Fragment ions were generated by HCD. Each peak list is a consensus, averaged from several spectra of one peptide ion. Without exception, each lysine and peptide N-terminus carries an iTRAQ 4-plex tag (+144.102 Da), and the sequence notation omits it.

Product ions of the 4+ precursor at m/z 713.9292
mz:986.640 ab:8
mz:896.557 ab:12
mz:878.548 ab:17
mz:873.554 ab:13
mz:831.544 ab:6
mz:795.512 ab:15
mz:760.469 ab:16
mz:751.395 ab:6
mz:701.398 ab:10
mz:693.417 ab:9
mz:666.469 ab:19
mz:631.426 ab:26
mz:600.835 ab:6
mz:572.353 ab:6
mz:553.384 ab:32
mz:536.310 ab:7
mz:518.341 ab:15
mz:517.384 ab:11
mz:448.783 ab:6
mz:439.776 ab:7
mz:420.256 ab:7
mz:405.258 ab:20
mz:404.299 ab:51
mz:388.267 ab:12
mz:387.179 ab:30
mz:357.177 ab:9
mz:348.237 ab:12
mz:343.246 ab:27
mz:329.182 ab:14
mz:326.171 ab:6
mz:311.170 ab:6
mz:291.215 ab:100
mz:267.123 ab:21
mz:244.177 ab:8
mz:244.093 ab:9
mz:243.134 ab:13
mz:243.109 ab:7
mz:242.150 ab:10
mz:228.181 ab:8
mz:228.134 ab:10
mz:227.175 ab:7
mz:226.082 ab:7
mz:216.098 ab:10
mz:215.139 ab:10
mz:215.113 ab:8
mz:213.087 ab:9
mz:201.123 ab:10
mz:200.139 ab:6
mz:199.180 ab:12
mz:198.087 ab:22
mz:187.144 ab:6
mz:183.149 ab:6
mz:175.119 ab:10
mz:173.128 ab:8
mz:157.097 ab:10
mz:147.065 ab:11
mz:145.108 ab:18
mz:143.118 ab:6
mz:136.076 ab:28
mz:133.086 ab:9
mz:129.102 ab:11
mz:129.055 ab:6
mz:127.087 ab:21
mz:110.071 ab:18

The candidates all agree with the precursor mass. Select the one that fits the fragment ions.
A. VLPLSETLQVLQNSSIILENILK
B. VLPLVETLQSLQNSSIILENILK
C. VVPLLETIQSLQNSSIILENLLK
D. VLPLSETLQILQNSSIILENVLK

VVPLLETIQSLQNSSIILENLLK, option C.

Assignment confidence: 99%
Ions assigned: 145.108: tag ion, 244.177: b1, 291.215: y1, 311.170: internal IQS-H2O, 329.182: internal IQS, 343.246: b2, 357.177: internal LEN, 404.299: y2, 517.384: y3, 553.384: b4, 631.426: y4, 666.469: b5, 760.469: y5, 795.512: b6, 873.554: y6, 878.548: b7-H2O, 896.557: b7, 986.640: y7